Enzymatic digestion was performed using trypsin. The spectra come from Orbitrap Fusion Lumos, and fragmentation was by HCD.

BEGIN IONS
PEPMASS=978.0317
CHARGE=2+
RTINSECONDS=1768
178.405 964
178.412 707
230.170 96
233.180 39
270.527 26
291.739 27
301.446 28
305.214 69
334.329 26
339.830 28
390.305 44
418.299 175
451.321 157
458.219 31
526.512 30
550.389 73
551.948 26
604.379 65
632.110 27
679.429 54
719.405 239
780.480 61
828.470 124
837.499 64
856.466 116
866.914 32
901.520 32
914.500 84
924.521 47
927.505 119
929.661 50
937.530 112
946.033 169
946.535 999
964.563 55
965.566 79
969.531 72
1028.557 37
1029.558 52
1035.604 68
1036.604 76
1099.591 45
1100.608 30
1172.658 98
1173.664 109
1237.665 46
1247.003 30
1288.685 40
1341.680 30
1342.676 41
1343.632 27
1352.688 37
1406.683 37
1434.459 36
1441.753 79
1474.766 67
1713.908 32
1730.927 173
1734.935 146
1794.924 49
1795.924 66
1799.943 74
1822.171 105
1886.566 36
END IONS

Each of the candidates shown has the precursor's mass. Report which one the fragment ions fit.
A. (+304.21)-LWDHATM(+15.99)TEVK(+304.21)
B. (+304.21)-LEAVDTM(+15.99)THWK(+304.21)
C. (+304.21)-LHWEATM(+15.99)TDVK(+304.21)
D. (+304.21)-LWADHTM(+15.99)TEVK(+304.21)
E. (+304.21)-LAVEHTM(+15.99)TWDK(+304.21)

Candidate A. A count of matched b and y ions gives 11 for A, 2 for B, 3 for C, 8 for D and 2 for E.

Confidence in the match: confident, 99%
Interpreted peaks:
b3	719.41
b1	418.30
parent-CH4SO^2	946.03
y1	451.32
a4	828.47
b5	927.51
b4	856.47
y8-CH4SO isotope	1173.66
y8-CH4SO	1172.66
y7-CH4SO isotope	1036.60
y2	550.39
cleaved tag	305.21
y7-CH4SO	1035.60
b2	604.38
y4	780.48
y6-CH4SO	964.56
y3	679.43
y7	1099.59
a1	390.31
b9-CH4SO isotope	1342.68
b6	1028.56
b9-CH4SO	1341.68